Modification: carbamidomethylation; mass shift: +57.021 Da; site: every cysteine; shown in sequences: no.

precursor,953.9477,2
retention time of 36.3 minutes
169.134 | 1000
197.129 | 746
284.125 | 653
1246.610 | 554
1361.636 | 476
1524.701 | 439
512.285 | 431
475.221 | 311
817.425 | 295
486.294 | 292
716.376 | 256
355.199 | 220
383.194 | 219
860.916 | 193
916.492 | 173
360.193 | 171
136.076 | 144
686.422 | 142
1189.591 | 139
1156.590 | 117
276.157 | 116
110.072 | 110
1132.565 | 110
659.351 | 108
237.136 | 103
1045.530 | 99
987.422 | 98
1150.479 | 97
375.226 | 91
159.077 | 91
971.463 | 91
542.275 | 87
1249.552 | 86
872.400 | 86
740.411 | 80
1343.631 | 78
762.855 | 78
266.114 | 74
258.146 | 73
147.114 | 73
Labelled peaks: {"y1": 147.114, "y2": 276.157, "y3": 375.226, "y4": 512.285, "y5": 659.351, "y6": 716.376, "y7": 817.425, "y8": 916.492, "y9": 1045.530, "y10": 1132.565, "y11": 1189.591, "y12": 1246.610, "y13": 1361.636, "y14": 1524.701, "y14²⁺": 762.855, "y16²⁺": 860.916, "b3": 284.125, "b4": 383.194, "y2-H2O": 258.146, "y13-H2O": 1343.631, "b3-H2O": 266.114, "a2": 159.077, "a4": 355.199, "int. PV-CO": 169.134, "int. PV": 197.129, "int. HV": 237.136, "int. PVY": 360.193, "int. PVYD": 475.221, "H immonium": 110.072, "Y immonium": 136.076}
Interpretation: DAPVYDGGSEVTGFHVEK (0.99)
Modifications: none
Theoretical neutral mass: 1905.8745 Da
Mass error: +3.3 ppm
Explained intensity: 87%
Cleavages seen: 16 of 17
From protein: Titin (TTN, Q8WZ42)
Position in protein: 28705-28722
Taxon: Homo sapiens

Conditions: Source organism: Homo sapiens. The sample: clinical group: histologically normal; time: adult; material: heart; extract: basic reversed-phase peptide fractionation; method: basic reversed-phase fractionation, LTQ Orbitrap Velos; fraction: 25. These are HCD spectra.